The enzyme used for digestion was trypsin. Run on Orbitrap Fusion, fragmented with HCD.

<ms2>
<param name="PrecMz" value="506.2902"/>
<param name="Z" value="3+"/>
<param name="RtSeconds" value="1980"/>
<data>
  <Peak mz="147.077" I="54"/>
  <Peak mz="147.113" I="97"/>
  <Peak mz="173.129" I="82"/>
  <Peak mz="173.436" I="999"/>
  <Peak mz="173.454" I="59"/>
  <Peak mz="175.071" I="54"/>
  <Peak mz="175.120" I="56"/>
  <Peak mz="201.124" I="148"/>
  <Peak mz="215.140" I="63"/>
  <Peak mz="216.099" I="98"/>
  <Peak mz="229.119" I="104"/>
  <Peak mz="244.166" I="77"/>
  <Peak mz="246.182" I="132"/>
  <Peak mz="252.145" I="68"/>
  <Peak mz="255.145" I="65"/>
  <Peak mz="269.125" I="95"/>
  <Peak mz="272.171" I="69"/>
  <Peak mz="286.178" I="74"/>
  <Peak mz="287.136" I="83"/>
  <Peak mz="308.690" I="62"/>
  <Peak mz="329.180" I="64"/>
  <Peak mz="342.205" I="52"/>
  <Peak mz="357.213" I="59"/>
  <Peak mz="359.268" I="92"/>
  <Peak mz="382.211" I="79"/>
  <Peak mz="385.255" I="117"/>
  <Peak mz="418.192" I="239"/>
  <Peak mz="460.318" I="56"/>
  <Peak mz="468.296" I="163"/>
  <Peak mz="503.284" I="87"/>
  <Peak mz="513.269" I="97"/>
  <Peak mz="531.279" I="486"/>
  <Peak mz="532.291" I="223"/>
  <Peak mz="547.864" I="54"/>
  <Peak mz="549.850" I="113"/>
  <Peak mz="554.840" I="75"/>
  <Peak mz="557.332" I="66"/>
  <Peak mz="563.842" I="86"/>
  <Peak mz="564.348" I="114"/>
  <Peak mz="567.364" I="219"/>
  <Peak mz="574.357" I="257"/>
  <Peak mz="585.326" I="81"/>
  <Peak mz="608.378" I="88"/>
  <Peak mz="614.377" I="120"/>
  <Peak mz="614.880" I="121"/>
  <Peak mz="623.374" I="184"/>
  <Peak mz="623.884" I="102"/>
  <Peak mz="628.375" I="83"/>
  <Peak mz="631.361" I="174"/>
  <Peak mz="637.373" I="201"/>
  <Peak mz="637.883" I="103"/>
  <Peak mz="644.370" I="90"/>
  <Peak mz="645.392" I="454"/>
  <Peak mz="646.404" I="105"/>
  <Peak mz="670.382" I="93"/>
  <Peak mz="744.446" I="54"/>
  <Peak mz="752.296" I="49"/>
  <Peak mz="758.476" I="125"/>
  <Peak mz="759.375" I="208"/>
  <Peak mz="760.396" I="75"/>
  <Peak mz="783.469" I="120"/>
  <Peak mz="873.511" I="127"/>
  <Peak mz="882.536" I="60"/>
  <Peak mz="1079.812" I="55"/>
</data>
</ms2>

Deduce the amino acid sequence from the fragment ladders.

The precursor sits at m/z 506.2902 with charge 3+, so the neutral mass is 1515.849 Da.

y series from the C-terminal end, starting value H2O + H+ (19.018):
y1 147.113: +128.095 = K
y2 246.182: +99.069 = V
y3 359.268: +113.086 = L/I
y4 460.318: +101.050 = T
y5 574.357: +114.039 = N
y6 645.392: +71.035 = A
y7 758.476: +113.084 = L/I
y8 873.511: +115.035 = D
Between the last y ion and the whole peptide (MH+): 643.35 = an open gap

Take a proton (1.007) as the start and read the b series from the N-terminus:
b2 175.071: +174.064 = a gap that could be A + C, or S + S
b4 418.192: +243.121 = a gap that could be D + K, or R + S
b5 531.279: +113.087 = L/I
b6 644.370: +113.091 = L/I

Combined: [gap 174.064][gap 243.121]LLDLANTLVK. These steps give only the mass of each gap. Mass does not tell L from I, so L stands for either.

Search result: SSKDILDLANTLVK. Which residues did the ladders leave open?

The gap of 174.064 is SS, calculated 174.064.
The gap of 243.121 is KD, calculated 243.122.
Peptide mass: 1515.851 Da (calculated).

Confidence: confident, 99%
Ions assigned: 147.077 (a_2+), 147.113 (y_1+), 175.071 (b_2+), 246.182 (y_2+), 269.125 (internal ANT-H2O), 287.136 (internal ANT), 329.180 (internal NTL), 342.205 (internal DIL), 357.213 (internal KDI), 359.268 (y_3+), 418.192 (b_4+), 460.318 (y_4+), 503.284 (a_5+), 513.269 (b_5-H2O+), 531.279 (b_5+), 557.332 (y_5-NH3+), 574.357 (y_5+), 628.375 (y_6-NH3+), 644.370 (b_6+), 645.392 (y_6+), 758.476 (y_7+), 759.375 (b_7+), 873.511 (y_8+)
Looks chimeric with: KLELEGLVVM[Oxidation]LPR (3+, m/z 504.97): 175.120 (y_1+), 272.171 (y_2+), 385.255 (y_3+), 532.291 (y_4+), 631.361 (y_5+), 670.382 (b_6+), 882.536 (b_8+)